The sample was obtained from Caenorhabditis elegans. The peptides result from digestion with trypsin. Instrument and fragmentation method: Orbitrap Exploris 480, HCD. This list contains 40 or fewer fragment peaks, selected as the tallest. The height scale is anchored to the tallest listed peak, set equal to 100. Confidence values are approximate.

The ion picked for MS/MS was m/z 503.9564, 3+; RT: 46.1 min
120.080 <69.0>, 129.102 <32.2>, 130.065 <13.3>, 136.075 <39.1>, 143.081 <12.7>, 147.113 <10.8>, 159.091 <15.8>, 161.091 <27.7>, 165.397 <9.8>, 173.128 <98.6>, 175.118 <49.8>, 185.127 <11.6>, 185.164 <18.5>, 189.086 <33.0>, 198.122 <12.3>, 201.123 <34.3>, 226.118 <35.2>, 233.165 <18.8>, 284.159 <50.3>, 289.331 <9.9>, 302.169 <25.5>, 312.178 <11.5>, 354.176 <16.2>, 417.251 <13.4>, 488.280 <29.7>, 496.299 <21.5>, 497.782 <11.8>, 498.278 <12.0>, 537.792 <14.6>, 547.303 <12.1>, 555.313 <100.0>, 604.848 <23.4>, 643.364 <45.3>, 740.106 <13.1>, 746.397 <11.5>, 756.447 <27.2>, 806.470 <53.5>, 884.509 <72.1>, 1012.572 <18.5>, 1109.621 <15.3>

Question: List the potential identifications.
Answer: TSIVPQGAIFALHR
P(correct): 99%

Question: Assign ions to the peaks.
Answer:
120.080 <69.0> F immonium, 129.102 <32.2> ?, 130.065 <13.3> ?, 136.075 <39.1> ?, 143.081 <12.7> ?, 147.113 <10.8> ?, 159.091 <15.8> ?, 161.091 <27.7> a2, 165.397 <9.8> ?, 173.128 <98.6> internal-SI-28, 175.118 <49.8> y1, 185.127 <11.6> internal-AI, 185.164 <18.5> ?, 189.086 <33.0> b2, 198.122 <12.3> internal-PQ-28, 201.123 <34.3> internal-SI, 226.118 <35.2> internal-PQ, 233.165 <18.8> ?, 284.159 <50.3> b3-18, 289.331 <9.9> ?, 302.169 <25.5> b3, 312.178 <11.5> y2, 354.176 <16.2> internal-PQGA, 417.251 <13.4> ?, 488.280 <29.7> ?, 496.299 <21.5> y4, 497.782 <11.8> ?, 498.278 <12.0> precursor-17(3+), 537.792 <14.6> ?, 547.303 <12.1> ?, 555.313 <100.0> y10(2+), 604.848 <23.4> y11(2+), 643.364 <45.3> y5, 740.106 <13.1> ?, 746.397 <11.5> ?, 756.447 <27.2> y6, 806.470 <53.5> ?, 884.509 <72.1> y8, 1012.572 <18.5> y9, 1109.621 <15.3> y10

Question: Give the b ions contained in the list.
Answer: b2 and b3.

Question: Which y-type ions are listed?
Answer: y1, y2, y4, y5, y6, y8, y9, y10 and y11.